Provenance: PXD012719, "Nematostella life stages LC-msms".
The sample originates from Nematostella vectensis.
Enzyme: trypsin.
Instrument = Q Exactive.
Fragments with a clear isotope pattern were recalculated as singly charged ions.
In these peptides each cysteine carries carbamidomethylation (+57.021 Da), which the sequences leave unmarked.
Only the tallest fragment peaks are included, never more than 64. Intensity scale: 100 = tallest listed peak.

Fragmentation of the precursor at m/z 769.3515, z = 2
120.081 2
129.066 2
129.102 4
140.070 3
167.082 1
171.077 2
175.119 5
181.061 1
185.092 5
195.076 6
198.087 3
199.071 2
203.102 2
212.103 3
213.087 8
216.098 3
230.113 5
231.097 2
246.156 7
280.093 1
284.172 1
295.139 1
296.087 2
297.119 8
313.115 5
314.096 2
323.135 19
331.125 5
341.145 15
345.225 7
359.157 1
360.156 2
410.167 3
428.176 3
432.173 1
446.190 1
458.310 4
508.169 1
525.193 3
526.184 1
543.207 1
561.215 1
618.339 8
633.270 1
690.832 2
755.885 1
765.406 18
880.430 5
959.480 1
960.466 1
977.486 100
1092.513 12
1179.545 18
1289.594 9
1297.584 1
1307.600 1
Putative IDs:
- ETQSDPDFCIVAR - 0.99
Modified residues: only the fixed ones; Formula: C64H100N18O24S; Calculated mass: 1536.6879 Da; Precursor mass error: +0.4 ppm; Cleavages seen: 11 of 12; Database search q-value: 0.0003; Taxon: Nematostella vectensis; Neutral mass: 1536.688 Da; Order not shown by the fragments: E1-T2
Fragment matches:
y_1 175.119
y_2 246.156
y_3 345.225
y_4 458.310
y_5 618.339
y_6 765.406
y_7 880.430
y_8 977.486
y_9 1092.513
y_10 1179.545
y_11 1307.600
b_2 231.097
b_3 359.157
b_4 446.190
b_5 561.215
y_8-H2O 959.480
y_8-NH3 960.466
y_11-H2O 1289.594
b_2-H2O 213.087
b_3-H2O 341.145
b_4-H2O 428.176
b_5-H2O 543.207
a_2 203.102
int(QS-H2O) 198.087
int(TQ-H2O) 212.103
int(QS) 216.098
int(TQ) 230.113
int(QSD-H2O) 313.115
int(QSD) 331.125
int(PDF) 360.156
int(TQSD) 432.173
int(PDFCI) 633.270
immonium F 120.081